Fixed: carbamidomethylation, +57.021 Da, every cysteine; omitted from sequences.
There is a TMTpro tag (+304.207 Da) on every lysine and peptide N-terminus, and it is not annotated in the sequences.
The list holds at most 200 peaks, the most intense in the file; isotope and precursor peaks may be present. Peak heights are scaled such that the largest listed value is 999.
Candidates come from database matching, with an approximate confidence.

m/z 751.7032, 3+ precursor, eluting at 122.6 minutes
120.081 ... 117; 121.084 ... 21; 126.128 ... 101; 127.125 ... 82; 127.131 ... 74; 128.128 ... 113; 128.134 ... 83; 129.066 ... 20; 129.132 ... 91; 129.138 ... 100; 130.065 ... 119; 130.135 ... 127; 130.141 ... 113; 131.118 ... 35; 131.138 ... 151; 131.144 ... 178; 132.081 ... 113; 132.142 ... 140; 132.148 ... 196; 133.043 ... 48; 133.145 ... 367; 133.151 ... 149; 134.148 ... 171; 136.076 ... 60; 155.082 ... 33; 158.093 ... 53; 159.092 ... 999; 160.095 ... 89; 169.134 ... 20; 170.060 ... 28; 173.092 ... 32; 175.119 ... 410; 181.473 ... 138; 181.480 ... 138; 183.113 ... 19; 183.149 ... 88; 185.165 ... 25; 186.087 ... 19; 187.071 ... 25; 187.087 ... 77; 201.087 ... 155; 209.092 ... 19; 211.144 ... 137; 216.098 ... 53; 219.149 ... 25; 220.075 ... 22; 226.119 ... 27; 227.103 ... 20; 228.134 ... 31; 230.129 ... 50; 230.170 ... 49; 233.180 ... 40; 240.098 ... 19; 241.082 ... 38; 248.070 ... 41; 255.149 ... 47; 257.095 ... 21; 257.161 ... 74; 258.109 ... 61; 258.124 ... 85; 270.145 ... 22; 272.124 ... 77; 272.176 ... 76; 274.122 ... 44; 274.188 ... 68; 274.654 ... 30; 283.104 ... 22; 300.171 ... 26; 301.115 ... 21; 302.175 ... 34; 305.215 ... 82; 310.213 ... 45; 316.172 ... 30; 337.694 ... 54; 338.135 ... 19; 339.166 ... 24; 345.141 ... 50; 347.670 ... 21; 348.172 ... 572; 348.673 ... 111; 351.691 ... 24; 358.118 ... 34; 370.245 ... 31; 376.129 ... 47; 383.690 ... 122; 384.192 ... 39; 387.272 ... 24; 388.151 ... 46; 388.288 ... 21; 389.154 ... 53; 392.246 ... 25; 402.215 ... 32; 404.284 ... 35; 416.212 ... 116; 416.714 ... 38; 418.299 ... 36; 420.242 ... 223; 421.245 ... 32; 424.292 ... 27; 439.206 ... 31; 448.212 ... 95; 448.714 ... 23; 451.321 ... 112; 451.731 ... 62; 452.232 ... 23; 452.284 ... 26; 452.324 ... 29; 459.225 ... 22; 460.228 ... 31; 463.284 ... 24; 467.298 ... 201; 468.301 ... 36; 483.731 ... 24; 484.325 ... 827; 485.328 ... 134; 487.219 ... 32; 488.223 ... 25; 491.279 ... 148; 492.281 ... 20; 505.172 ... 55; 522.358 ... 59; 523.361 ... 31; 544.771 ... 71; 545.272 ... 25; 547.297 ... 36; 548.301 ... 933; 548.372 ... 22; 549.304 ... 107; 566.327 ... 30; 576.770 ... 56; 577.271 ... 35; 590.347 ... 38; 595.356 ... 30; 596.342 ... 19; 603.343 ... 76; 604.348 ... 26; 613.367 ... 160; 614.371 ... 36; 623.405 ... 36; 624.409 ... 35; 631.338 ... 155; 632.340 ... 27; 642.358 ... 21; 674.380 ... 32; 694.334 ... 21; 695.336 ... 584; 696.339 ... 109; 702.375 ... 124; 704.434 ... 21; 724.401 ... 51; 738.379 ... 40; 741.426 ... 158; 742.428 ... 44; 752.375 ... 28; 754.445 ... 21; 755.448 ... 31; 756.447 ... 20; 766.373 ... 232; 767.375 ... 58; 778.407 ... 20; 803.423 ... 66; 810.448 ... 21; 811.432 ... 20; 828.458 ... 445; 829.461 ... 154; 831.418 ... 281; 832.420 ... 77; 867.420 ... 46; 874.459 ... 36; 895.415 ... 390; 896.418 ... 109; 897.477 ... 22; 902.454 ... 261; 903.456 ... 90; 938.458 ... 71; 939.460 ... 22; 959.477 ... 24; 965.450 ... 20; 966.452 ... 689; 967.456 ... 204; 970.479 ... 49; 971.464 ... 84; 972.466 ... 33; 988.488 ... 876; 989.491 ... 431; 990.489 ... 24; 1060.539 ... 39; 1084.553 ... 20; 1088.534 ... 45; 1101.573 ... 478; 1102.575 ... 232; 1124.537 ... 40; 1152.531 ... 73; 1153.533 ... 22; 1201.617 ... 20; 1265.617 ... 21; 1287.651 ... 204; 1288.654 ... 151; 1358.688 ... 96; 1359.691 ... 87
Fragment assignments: 175.12 (y1 +R), 274.19 (y2 +V), 387.27 (y3 +L), 484.33 (y4 +P), 613.37 (y5 +E), 741.43 (y6 +Q), 828.46 (y7 +S), 988.49 (y8 +C), 1101.57 (y9 +L), 1287.65 (y10 +W), 1358.69 (y11 +A), 420.24 (b1 +D), 491.28 (b2 +A), 548.30 (b3 +G), 695.34 (b4 +M[Oxidation]), 766.37 (b5 +A), 895.42 (b6 +E), 966.45 (b7 +A), 1152.53 (b8 +W), 1265.62 (b9 +L), 158.09 (y1-NH3), 257.16 (y2-NH3), 370.25 (y3-NH3), 467.30 (y4-NH3), 595.36 (y5-H2O), 596.34 (y5-NH3), 724.40 (y6-NH3), 810.45 (y7-H2O), 811.43 (y7-NH3), 970.48 (y8-H2O), 971.46 (y8-NH3), 1084.55 (y9-NH3), 631.34 (b4-CH4SO), 702.38 (b5-CH4SO), 831.42 (b6-CH4SO), 902.45 (b7-CH4SO), 1088.53 (b8-CH4SO), 1201.62 (b9-CH4SO), 392.25 (a1), 463.28 (a2), 738.38 (a5), 867.42 (a6), 938.46 (a7), 1124.54 (a8), 129.07 (internal AG), 173.09 (internal AE-CO), 183.15 (internal PL-CO), 201.09 (internal AE), 209.09 (internal EP-H2O), 211.14 (internal PL), 216.10 (internal SQ), 220.08 (internal CS-CO), 227.10 (internal EP), 230.13 (internal AW-CO), 240.10 (internal QE-H2O), 248.07 (internal CS), 258.11 (internal QE), 258.12 (internal AW), 272.12 (internal AEA), 272.18 (internal WL-CO), 274.12 (internal LC), 300.17 (internal WL), 310.21 (internal PLV), 345.14 (internal SQE), 358.12 (internal CSQ-H2O), 376.13 (internal CSQ), 505.17 (internal CSQE), 133.04 (immonium C(cam)), 159.09 (immonium W), 305.22 (tag ion), 126.13 (reporter), 127.13 (reporter), 127.13 (reporter), 128.13 (reporter), 128.13 (reporter), 129.13 (reporter), 129.14 (reporter), 130.14 (reporter), 130.14 (reporter), 131.14 (reporter), 131.14 (reporter), 132.14 (reporter), 132.15 (reporter), 133.15 (reporter), 133.15 (reporter), 134.15 (reporter), 160.10 (immonium W iso1), 421.25 (b1 iso1), 468.30 (y4-NH3 iso1), 485.33 (y4 iso1), 492.28 (b2 iso1), 549.30 (b3 iso1), 614.37 (y5 iso1), 632.34 (b4-CH4SO iso1), 696.34 (b4 iso1), 742.43 (y6 iso1), 767.38 (b5 iso1), 829.46 (y7 iso1), 832.42 (b6-CH4SO iso1), 896.42 (b6 iso1), 903.46 (b7-CH4SO iso1), 939.46 (a7 iso1), 967.46 (b7 iso1), 972.47 (y8-NH3 iso1), 989.49 (y8 iso1), 990.49 (y8 iso2), 1102.58 (y9 iso1), 1153.53 (b8 iso1), 1288.65 (y10 iso1), 1359.69 (y11 iso1)
Best candidate: DAGM[Oxidation]AEAWLCSQEPLVR
Confidence: 99%
Competing matches: none close
Modifications: oxidation on M4
Formula: C90[13C]7H154N24[15N]2O31S2
Calculated mass: 2252.0890 Da
Precursor error: -0.6 ppm
Cleavages seen: 16 of 16
Order taken from the database: none

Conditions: The study covers Homo sapiens and Mus musculus. Urea lysis, reduction and alkylation, methanol-chloroform precipitation, Lys-C/trypsin digestion, TMTpro 16-plex labelling, high-pH reverse-phase fractionation into 20 pooled fractions, LC-MS/MS on an Orbitrap Eclipse. Sample conditions: run type: fraction series; material: hippocampus; tmt channels: wild type and Crbn knockout mice (4 each); fraction: 7. The enzyme used for digestion was trypsin. Acquisition: HCD on Orbitrap Eclipse.